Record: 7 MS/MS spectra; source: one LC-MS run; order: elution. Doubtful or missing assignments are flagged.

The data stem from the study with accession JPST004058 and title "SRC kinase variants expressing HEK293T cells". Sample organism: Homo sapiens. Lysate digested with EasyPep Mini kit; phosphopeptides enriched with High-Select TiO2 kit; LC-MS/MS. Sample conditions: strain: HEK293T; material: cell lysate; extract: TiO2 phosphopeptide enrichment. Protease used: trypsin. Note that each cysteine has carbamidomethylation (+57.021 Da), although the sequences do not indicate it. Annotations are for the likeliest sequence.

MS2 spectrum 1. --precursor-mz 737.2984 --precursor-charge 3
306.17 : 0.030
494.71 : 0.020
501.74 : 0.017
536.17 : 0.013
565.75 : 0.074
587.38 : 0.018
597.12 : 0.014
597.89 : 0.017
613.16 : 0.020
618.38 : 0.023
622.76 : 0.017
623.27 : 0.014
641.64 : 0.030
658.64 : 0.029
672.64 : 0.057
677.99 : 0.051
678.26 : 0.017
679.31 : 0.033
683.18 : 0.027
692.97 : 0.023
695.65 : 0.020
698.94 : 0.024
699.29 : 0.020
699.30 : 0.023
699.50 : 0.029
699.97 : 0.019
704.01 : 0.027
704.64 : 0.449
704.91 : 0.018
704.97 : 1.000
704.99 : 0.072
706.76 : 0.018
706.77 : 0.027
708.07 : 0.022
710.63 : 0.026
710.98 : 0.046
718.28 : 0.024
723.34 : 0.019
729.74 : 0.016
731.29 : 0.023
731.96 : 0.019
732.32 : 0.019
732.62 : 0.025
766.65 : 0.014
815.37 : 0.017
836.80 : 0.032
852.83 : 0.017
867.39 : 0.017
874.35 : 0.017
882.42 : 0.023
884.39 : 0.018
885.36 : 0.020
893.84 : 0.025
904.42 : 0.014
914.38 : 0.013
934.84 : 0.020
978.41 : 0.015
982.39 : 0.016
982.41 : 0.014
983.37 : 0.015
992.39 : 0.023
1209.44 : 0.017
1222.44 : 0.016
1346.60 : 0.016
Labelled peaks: 565.75 is y9++; 623.27 is y10++ +D; 706.77 is y11++ +S(+79.97); 1209.44 is b9+; 306.17 is y5-NH3++; 836.80 is y13-H3PO4++; 978.41 is y16-H3PO4++; 867.39 is b7-H3PO4+; 982.39 is b8-H3PO4+; 678.26 is b11-H3PO4++; 885.36 is b14-H3PO4++; 704.64 is p-H3PO4+++; 731.29 is p-H2O+++; 704.97 is p-H3PO4+++ 13C
Putative peptide: RGLLY(+79.97)DS(+79.97)DEEDEERPAR
Posterior probability: 0.99
Close rivals: n/a
Residues whose order the peaks leave open: R1-D6, E10-R17

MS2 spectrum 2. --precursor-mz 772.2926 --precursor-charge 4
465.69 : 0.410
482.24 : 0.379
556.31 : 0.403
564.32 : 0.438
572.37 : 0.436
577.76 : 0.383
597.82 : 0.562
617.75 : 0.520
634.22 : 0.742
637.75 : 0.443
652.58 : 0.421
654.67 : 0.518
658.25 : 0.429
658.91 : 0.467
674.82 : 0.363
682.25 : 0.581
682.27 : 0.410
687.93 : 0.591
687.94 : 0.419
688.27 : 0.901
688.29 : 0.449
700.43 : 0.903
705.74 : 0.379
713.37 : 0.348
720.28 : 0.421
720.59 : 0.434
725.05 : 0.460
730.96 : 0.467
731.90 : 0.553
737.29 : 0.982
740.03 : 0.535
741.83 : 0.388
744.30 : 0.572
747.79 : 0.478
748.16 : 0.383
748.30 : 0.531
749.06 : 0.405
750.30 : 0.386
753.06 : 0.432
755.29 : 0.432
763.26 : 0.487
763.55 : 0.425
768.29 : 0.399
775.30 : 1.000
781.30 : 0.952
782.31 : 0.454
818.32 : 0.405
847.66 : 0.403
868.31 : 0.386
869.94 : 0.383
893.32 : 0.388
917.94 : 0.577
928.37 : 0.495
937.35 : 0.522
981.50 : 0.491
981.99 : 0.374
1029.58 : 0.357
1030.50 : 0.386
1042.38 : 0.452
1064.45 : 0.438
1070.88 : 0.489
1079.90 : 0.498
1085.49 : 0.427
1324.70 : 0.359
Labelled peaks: 763.26 is y5+; 658.25 is y14+++; 1079.90 is y16++ +GE; 818.32 is y18+++ +FF; 634.22 is b5+; 781.30 is b6+ +F; 928.37 is b7+ +F; 720.28 is b12++; 687.94 is b16+++; 775.30 is b18+++ +FD; 1042.38 is y15-H2O++; 1070.88 is y16-H2O++; 768.29 is b13-H2O++; 747.79 is p-H3PO4++++
Putative peptide: CRDDSFFGETSHNY(+79.97)HKFDSEY(+79.97)ER
Posterior probability: 0.85
Close rivals: none of these (confidence 0.15)
Residues whose order the peaks leave open: C1-S5, G8-E9, T10-H12, N13-K16, F17-D18, S19-R23

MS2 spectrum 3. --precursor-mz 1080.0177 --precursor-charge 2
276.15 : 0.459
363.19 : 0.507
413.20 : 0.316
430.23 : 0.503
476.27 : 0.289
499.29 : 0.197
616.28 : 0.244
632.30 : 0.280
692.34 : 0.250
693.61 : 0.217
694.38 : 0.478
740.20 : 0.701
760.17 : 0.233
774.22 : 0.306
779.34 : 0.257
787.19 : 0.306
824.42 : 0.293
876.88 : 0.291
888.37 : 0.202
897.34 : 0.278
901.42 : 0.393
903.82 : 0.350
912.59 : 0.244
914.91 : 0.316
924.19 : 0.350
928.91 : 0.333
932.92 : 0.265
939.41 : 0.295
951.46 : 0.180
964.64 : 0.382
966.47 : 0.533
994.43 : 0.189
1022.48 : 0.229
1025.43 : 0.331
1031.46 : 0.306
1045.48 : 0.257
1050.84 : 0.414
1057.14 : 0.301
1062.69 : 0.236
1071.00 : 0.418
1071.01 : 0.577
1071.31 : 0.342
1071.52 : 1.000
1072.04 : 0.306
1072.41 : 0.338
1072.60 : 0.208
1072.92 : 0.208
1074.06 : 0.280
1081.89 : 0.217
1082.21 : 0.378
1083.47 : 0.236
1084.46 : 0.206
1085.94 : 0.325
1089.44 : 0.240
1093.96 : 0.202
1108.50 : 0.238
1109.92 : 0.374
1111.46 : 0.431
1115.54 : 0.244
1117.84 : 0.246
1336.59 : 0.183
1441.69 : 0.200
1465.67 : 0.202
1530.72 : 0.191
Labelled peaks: 476.27 is y4+; 694.38 is y6+ +AF; 951.46 is y8+ +QE; 1441.69 is y12+; 430.23 is b4+; 1045.48 is b10+; 1336.59 is b12+ +YQ; 1465.67 is b13+ +E; 413.20 is b4-NH3+; 1071.01 is p-H2O++; 1071.52 is p-H2O++ 13C
Putative peptide: QTTVSNSQQAYQEAFEISK
Posterior probability: 0.90
Close rivals: n/a
Residues whose order the peaks leave open: Q1-V4, S5-S7, Q8-A10, A14-F15, E16-K19

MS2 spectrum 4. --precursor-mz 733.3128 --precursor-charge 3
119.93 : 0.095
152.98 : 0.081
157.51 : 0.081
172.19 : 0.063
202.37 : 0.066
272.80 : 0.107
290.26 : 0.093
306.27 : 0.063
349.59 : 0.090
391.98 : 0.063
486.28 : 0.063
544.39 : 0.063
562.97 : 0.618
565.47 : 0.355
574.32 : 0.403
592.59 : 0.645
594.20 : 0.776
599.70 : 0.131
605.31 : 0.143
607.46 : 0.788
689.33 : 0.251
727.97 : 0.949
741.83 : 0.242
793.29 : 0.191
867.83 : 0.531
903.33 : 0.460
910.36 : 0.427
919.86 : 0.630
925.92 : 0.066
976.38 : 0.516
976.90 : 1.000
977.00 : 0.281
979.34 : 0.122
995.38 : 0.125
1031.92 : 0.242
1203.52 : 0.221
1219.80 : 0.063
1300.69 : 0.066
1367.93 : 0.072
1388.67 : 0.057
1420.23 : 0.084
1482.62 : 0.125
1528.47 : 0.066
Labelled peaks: 574.32 is y4+; 689.33 is y5+ +D; 1203.52 is y10+; 919.86 is y14++; 976.38 is y15++ +I; 995.38 is b7+
Putative peptide: FVINY(+79.97)DYPNSSEDYVHR
Posterior probability: 0.45
Close rivals: FVINYDY(+79.97)PNSSEDYVHR (confidence 0.40)
Positional isomers that this scan does not fully resolve.

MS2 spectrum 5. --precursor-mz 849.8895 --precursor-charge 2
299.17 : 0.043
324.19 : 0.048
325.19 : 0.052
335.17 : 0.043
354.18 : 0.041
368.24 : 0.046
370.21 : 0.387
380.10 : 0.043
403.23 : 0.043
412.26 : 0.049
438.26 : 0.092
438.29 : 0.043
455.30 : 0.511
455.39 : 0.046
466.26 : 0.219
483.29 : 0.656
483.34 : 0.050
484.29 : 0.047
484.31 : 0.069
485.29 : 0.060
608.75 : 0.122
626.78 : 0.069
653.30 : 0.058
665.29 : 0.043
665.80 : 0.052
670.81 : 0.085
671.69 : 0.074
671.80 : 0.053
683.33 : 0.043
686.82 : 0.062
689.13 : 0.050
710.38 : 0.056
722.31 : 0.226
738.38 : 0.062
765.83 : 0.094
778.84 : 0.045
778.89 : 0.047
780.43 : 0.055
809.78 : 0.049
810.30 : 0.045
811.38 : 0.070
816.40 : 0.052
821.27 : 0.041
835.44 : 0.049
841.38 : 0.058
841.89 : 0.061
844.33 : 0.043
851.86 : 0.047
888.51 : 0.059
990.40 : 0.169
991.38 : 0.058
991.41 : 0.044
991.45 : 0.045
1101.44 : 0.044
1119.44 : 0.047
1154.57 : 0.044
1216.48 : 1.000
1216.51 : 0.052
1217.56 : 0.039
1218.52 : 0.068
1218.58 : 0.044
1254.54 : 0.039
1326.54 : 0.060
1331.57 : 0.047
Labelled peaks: 403.23 is y3+ +EVR; 990.40 is y8+; 1119.44 is y9+ +E; 1216.48 is y10+ +P; 608.75 is y10++; 665.29 is y11++ +L; 722.31 is y12++ +N; 778.84 is y13++ +L; 370.21 is b4+; 483.29 is b5+ +L; 780.43 is b8+ +PEA; 1101.44 is y9-H2O+; 466.26 is b5-NH3+; 455.30 is a5+; 841.38 is p-NH3++; 325.19 is int. NLP
Putative peptide: AALNLPEAASY(+79.97)DEVR
Posterior probability: 0.75
Close rivals: AALNLPEAAS(+79.97)YDEVR (confidence 0.25)
Positional isomers that this scan does not fully resolve.

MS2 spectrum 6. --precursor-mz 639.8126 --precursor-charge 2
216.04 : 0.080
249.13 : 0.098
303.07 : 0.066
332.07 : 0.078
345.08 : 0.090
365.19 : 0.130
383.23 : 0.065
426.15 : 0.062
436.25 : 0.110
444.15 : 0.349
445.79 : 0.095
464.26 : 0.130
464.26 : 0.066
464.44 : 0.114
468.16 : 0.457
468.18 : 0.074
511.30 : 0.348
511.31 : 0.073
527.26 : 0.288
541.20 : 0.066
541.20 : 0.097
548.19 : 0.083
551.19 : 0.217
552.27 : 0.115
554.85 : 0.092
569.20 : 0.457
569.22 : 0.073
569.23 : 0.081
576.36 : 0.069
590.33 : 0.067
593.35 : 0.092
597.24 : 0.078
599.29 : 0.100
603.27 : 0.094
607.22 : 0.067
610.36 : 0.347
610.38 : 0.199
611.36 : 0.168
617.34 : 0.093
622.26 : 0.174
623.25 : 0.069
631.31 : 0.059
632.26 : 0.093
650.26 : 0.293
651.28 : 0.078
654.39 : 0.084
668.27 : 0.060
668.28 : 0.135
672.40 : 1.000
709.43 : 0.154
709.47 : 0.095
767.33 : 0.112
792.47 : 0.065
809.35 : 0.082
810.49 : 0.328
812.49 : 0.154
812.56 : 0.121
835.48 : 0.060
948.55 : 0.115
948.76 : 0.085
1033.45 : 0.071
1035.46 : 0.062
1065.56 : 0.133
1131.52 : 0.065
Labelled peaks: 672.40 is y6+; 835.48 is y7+ +Y; 948.55 is y8+ +L; 444.15 is b3+ +SY(+79.97)L; 607.22 is b4+ +Y; 654.39 is y6-H2O+; 426.15 is b3-H2O+; 303.07 is a2+
Putative peptide: SY(+79.97)LYPSTLVR
Posterior probability: 0.80
Close rivals: S(+79.97)YLYPSTLVR (confidence 0.10)
Positional isomers that this scan does not fully resolve.

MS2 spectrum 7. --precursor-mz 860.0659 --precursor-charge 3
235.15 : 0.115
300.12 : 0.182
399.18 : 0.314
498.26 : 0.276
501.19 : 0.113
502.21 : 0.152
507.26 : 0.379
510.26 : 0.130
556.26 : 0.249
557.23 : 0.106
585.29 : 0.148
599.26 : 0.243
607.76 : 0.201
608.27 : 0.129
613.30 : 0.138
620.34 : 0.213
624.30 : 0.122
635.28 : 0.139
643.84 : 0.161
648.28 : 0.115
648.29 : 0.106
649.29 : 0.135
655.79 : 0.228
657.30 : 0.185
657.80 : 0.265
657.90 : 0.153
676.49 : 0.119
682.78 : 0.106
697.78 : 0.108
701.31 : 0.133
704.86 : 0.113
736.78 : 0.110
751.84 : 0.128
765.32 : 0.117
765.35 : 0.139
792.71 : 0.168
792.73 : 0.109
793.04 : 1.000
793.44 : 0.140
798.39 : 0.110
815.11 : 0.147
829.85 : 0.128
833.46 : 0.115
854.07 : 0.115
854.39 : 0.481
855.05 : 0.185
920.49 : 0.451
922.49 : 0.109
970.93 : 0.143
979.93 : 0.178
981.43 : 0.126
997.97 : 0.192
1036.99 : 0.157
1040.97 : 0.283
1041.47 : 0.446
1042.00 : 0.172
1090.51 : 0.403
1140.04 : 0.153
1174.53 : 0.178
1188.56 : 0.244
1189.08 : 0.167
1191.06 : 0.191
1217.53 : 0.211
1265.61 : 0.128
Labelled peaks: 507.26 is y4+; 620.34 is y5+ +L; 833.46 is y7+ +NV; 920.49 is y8+ +S; 1265.61 is y11+ +SEE; 1040.97 is y17++; 1090.51 is y18++ +V; 1140.04 is y19++ +V; 1188.56 is y20++ +P; 792.71 is y20+++; 300.12 is b3+ +SDP; 399.18 is b4+ +V; 498.26 is b5+ +V; 585.29 is b6+ +S; 557.23 is b9++ +Y(+79.97)RE; 607.76 is b10++ +T; 657.30 is b11++ +V; 765.32 is b13++ +SE; 829.85 is b14++ +E; 979.93 is b17++ +SNV; 624.30 is y11-H2O++; 648.29 is b11-H2O++; 970.93 is b17-H2O++; 854.07 is p-H2O+++; 854.39 is p-NH3+++; 657.80 is b11++ 13C; 1041.47 is y17++ 13C
Putative peptide: SDPVVSY(+79.97)RETVSEESNVLCLSK
Posterior probability: 0.98
Close rivals: n/a
Residues whose order the peaks leave open: S1-D2, Y7-E9, S12-E13, N16-V17, C19-K22